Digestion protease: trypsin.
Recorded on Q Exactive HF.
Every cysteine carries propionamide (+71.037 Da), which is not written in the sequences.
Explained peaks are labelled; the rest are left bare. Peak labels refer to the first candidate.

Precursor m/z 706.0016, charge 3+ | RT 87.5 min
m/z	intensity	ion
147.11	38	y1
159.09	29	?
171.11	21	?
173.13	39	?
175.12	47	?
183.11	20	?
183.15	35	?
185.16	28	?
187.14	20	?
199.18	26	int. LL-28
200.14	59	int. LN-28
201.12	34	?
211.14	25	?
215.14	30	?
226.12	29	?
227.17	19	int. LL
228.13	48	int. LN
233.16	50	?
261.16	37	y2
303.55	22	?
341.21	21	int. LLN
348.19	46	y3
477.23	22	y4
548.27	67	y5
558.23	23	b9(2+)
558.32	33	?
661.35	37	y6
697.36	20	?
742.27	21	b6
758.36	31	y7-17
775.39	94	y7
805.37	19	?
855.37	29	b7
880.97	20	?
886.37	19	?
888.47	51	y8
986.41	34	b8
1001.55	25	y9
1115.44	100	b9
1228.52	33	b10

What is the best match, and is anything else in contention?
NDPDHYLMELLNLAESNK (good)

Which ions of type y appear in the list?
y1, y2, y3, y4, y5, y6, y7, y8 and y9.

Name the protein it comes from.
Deoxyribonuclease TATDN1 (TATDN1, Q148G4), residues 87 to 104.

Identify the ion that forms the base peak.
m/z 1115.44 is labelled b9, which refers to the first 9 residues (NDPDHYLME), charge 1+.

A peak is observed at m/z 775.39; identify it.
Peak m/z 775.39 -> y7: the last 7 residues (NLAESNK), charge 1+.